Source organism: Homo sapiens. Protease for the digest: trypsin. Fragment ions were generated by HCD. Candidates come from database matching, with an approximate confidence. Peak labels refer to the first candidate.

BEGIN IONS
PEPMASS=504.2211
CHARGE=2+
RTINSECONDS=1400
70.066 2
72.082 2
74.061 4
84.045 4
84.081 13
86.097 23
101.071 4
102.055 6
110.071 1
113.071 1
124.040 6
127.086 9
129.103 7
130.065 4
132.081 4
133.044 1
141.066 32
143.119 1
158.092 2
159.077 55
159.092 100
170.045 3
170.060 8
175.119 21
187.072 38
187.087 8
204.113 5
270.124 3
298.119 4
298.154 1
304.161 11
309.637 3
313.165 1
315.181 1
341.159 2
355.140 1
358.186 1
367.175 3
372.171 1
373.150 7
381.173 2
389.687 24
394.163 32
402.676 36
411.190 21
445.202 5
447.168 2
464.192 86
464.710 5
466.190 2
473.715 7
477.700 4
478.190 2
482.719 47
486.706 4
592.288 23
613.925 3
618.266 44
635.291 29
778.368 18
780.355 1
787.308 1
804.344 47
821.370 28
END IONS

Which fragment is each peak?
175.119 y1 +R, 304.161 y2 +E, 464.192 y3 +C(cam), 635.291 y4 +K(carb), 821.370 y5 +W, 411.190 y5^2, 187.072 b2 +GE, 373.150 b3 +W, 158.092 y1-NH3, 447.168 y3-NH3, 618.266 y4-NH3, 309.637 y4-NH3^2, 804.344 y5-NH3, 402.676 y5-NH3^2, 355.140 b3-H2O, 159.077 a2, 358.186 int. WK(carb), 84.045 E-H2O immonium, 102.055 E immonium, 133.044 C(cam) immonium, 159.092 W immonium

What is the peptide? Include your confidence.
GEWK(carb)C(cam)ER
Conf.: 0.90
Close rivals: nothing close

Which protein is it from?
Fibronectin (FN1, P02751), residues 266 to 272.

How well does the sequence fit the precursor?
m/z (calc) = 504.2218; error = -1.4 ppm.

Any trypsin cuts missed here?
The peptide contains none.